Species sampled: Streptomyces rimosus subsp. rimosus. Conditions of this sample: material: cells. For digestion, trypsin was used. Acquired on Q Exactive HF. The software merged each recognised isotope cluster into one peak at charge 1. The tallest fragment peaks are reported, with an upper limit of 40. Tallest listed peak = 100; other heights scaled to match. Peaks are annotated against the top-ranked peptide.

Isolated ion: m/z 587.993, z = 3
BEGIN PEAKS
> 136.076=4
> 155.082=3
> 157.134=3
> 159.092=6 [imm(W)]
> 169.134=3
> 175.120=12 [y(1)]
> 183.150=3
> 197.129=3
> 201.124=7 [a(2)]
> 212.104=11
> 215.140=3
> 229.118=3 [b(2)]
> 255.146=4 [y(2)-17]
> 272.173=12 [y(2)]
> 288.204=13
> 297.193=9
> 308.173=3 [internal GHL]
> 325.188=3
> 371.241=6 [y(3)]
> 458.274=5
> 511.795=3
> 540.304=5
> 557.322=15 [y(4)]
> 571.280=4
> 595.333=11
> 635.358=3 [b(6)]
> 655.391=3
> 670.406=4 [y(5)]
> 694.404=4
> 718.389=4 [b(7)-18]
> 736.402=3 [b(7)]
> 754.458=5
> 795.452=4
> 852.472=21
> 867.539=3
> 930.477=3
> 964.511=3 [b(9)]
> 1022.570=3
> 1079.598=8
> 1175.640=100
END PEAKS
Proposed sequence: DLVGHLTVEQLWVPR [high, 99%]
PTMs: none
Elemental formula: C81H128N22O22
Monoisotopic mass: 1760.9574 Da
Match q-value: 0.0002
Organism: Streptomyces rimosus